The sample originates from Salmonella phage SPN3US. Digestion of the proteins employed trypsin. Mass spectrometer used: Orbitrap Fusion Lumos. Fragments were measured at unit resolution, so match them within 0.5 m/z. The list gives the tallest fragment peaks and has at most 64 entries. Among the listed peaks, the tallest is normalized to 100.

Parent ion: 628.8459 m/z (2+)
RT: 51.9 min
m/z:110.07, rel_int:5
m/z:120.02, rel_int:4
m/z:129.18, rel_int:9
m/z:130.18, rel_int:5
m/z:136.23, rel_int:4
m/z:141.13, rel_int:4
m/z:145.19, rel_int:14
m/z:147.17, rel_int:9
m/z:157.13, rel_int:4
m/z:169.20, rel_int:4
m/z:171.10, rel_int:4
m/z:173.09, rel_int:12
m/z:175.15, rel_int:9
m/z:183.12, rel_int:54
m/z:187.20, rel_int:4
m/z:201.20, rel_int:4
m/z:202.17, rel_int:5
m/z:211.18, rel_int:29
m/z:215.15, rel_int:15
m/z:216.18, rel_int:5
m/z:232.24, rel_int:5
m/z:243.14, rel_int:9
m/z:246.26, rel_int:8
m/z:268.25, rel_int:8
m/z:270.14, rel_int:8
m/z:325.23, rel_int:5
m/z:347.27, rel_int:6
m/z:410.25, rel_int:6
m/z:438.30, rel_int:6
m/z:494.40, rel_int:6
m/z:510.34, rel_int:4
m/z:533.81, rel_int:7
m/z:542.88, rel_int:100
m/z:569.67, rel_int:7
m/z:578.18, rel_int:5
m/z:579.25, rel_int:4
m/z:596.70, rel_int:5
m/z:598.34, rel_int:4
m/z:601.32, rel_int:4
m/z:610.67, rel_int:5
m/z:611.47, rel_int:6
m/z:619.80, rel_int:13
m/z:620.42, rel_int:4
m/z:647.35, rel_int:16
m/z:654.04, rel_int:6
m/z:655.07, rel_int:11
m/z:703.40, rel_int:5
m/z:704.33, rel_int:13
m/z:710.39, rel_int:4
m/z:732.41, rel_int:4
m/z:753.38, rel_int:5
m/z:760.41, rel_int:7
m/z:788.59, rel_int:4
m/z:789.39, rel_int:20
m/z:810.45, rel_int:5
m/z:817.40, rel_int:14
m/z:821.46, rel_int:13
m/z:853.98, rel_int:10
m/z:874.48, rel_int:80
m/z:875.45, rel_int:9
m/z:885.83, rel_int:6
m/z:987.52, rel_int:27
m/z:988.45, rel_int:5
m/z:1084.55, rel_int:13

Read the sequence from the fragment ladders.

The 2+ precursor ion, m/z 628.8459, has neutral mass 1255.677 Da.

For the y series, read from the C-terminus and start from water plus a proton (19.018):
y1 147.17: +128.15 = K/Q
y2 246.26: +99.09 = V
y3 347.27: +101.01 = T
y 647.35: +300.08 = a gap that could be H + Y, or N + W
y 760.41: +113.06 = L/I
y 817.40: +56.99 = G
y 874.48: +57.08 = G
y 987.52: +113.04 = L/I
y 1084.55: +97.03 = P
Subtract the last y ion from the whole peptide (MH+): 172.13 = a gap that could be A + T, or D + G

In the b series, reading runs from the N-terminus and begins at a proton (1.007):
b2 173.09: +172.08 = a gap that could be A + T, or D + G
b3 270.14: +97.05 = P

From these steps alone: <gap 172.08>PLGGL<gap 300.08>TV(K/Q). L = Leu or Ile.

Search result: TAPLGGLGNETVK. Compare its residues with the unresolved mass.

TA weighs 172.085, for the gap of 172.08.
GNE weighs 300.107, for the gap of 300.08.
The peptide's calculated mass is 1255.677 Da.

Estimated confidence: 0.99
What each peak is: 129.18 y1-H2O, 145.19 a2, 147.17 y1, 173.09 b2, 246.26 y2, 270.14 b3, 347.27 y3, 494.40 y10²⁺, 542.88 y11²⁺, 619.80 precursor-H2O²⁺, 647.35 y6, 753.38 a9, 760.41 y7, 817.40 y8, 874.48 y9, 875.45 y9 M+1, 987.52 y10, 988.45 y10 M+1, 1084.55 y11